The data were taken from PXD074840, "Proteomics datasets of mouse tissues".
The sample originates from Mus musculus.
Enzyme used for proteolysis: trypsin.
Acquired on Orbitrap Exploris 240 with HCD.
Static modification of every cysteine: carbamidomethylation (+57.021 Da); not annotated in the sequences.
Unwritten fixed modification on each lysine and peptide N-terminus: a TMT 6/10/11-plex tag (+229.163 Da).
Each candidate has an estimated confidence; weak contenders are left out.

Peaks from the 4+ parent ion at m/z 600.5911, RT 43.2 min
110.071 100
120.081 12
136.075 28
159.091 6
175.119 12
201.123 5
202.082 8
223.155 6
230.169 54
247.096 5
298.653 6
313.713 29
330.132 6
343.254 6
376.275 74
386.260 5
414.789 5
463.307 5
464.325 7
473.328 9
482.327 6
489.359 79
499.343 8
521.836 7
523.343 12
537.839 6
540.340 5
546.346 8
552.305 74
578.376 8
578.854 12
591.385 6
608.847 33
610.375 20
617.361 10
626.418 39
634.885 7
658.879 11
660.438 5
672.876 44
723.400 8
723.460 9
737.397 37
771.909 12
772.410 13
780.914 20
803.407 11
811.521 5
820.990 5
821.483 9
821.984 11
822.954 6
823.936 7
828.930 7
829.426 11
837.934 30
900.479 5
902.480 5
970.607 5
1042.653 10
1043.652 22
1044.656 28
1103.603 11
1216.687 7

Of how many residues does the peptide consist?
Its length is 16 residues.

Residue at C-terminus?
Lysine, K.

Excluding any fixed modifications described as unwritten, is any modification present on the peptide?
No modifications to list.

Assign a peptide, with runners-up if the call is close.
{"LRPQTYDLQESNVHLK": "99%"}

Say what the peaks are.
110.071 [Imm-H], 489.359 [y2], 552.305 [b7++], 376.275 [y1], 230.169 [whole tag], 672.876 [b9++], 626.418 [y3], 737.397 [b10++], 608.847 [b8++], 837.934 [b12++], 313.713 [y3++], 136.075 [Imm-Y], 780.914 [b11++], 772.410 [b11-H2O++ isotope], 771.909 [b11-H2O++], 1103.603 [b7], 829.426 [b12-NH3++], 202.082 [int(SN)], 828.930 [b12-H2O++], 1216.687 [b8], 343.254 [b1], 482.327 [b2-NH3], 902.480 [y13++]

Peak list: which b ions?
b1, b7, b8, b9, b10, b11 and b12.